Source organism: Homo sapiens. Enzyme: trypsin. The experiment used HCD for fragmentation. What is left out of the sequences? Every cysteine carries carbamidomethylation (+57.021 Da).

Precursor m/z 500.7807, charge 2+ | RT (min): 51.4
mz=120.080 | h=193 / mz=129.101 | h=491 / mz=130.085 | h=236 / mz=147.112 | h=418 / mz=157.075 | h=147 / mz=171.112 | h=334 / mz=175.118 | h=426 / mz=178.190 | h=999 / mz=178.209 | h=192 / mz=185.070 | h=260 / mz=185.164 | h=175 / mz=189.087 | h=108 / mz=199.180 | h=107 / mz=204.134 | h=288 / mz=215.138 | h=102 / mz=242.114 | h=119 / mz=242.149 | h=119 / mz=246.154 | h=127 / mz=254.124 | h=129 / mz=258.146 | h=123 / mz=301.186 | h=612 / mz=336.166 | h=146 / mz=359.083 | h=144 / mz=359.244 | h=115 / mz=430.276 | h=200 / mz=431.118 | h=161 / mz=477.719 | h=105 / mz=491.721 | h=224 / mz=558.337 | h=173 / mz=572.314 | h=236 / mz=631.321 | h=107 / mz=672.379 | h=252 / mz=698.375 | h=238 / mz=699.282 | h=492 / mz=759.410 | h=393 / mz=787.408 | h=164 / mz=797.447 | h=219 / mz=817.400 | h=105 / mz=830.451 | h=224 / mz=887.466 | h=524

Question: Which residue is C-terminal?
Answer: R = arginine.

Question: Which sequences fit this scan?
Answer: LGASNQALAR, 99%

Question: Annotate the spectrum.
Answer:
175.118: y1
246.154: y2
359.244: y3
430.276: y4
558.337: y5
672.379: y6
759.410: y7
830.451: y8
887.466: y9
171.112: b2
242.149: b3

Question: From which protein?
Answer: Eosinophil peroxidase (EPX, P11678), residues 160 to 169.